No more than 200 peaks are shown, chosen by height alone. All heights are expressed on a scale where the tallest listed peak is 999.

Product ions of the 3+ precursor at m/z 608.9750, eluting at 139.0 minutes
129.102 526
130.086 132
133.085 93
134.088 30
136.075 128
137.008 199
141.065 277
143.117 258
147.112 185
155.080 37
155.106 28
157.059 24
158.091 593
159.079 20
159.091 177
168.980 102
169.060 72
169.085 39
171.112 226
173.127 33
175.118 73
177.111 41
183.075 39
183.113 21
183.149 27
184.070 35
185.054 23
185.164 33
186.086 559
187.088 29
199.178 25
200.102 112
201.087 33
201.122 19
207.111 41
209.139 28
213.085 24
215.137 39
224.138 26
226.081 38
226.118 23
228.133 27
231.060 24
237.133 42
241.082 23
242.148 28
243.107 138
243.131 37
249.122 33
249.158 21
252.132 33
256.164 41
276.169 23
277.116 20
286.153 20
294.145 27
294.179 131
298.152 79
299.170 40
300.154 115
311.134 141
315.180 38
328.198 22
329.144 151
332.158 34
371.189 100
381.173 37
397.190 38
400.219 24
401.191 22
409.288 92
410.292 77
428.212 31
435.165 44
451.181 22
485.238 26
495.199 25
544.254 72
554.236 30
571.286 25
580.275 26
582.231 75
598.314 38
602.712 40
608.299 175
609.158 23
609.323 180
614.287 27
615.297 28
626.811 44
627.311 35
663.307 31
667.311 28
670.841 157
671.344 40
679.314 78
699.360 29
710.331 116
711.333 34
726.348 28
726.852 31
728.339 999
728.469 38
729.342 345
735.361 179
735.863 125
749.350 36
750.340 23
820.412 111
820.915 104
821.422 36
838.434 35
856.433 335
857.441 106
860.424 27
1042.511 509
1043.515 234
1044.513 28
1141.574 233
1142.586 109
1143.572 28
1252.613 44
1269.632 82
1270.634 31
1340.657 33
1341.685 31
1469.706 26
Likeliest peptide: NAGIEAQVWKPSFCFK
Confidence: very strong, 99%
Modified residues: none
Precursor mass error: +0.2 ppm
Explained intensity: 73%
Observed mass: 1823.903 Da
Stretches of unproven order: N1-A2, P11-S12
Explained peaks: 147.112 [y1+ +K], 294.179 [y2+ +F], 397.190 [y3+ +C], 544.254 [y4+ +F], 728.339 [y6+ +PS], 856.433 [y7+ +K], 1042.511 [y8+ +W], 1141.574 [y9+ +V], 571.286 [y9++], 1269.632 [y10+ +Q], 670.841 [y11++ +A], 1469.706 [y12+ +E], 735.361 [y12++], 820.412 [y14++ +GI], 186.086 [b2+ +NA], 243.107 [b3+ +G], 485.238 [b5+ +IE], 129.102 [y1-H2O+], 130.086 [y1-NH3+], 276.169 [y2-H2O+], 710.331 [y6-H2O+], 1252.613 [y10-NH3+], 626.811 [y10-NH3++], 726.348 [y12-H2O++], 726.852 [y12-NH3++], 169.060 [b2-NH3+], 226.081 [b3-NH3+], 158.091 [a2+], 143.117 [int(GI-CO)], 171.112 [int(GI)], 183.075 [int(EA-H2O)], 200.102 [int(AQ)], 201.087 [int(EA)], 215.137 [int(IE-CO)], 228.133 [int(QV)], 242.148 [int(AGI)], 243.131 [int(IE)], 286.153 [int(VW)], 299.170 [int(AQV)], 300.154 [int(GIE)], 311.134 [int(EAQ-H2O)], 315.180 [int(WK)], 329.144 [int(EAQ)], 332.158 [int(PSF)], 371.189 [int(AGIE)], 428.212 [int(EAQV)], 435.165 [int(PSFC)], 582.231 [int(PSFCF)], 159.091 [imm W], 187.088 [b2+ 13C], 627.311 [y10-NH3++ 13C], 671.344 [y11++ 13C], 711.333 [y6-H2O+ 13C], 729.342 [y6+ 13C], 735.863 [y12++ 13C], 820.915 [y14++ 13C], 821.422 [y14++ 13C2], 857.441 [y7+ 13C], 1043.515 [y8+ 13C], 1044.513 [y8+ 13C2], 1142.586 [y9+ 13C], 1270.634 [y10+ 13C]

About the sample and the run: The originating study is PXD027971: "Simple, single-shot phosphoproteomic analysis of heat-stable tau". Species listed for the study: Macaca mulatta and Rattus norvegicus. Enzyme: trypsin. Source instrument: Q Exactive.